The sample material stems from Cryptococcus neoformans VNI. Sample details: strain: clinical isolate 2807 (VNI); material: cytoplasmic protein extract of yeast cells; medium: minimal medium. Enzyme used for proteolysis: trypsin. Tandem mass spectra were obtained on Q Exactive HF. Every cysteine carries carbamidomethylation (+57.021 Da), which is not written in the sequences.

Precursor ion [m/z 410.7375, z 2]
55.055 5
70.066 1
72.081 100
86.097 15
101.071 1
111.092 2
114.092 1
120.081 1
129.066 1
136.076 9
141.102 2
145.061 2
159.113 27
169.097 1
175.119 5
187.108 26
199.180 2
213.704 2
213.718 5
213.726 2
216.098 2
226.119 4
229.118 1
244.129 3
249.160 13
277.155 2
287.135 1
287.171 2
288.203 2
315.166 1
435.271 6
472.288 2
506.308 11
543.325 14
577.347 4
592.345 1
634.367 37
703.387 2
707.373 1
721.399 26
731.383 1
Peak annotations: immonium V at 72.081; immonium L/I at 86.097; GA-CO internal at 101.071; immonium F at 120.081; GA internal at 129.066; SG internal at 145.061; a(2) at 159.113; b(2)-H2O at 169.097; y(1) at 175.119; b(2) at 187.108; SGA internal at 216.098; b(3)-H2O at 226.119; b(3) at 244.129; SGAA internal at 287.135; a(4) at 287.171; y(2) at 288.203; b(4) at 315.166; y(3) at 435.271; y(4) at 506.308; y(5) at 577.347; y(6) at 634.367; y(7)-H2O at 703.387; y(7) at 721.399
What it could be:
1. VSGAAFIR - firm
Mass error: +0.2 ppm | Matched intensity: 81% | From protein: Fatty acid synthase subunit beta, fungi type (CNAG_02099, J9VVH4) | Protein's organism: Cryptococcus neoformans | Precursor neutral mass: 819.460 Da | Order taken from the database: none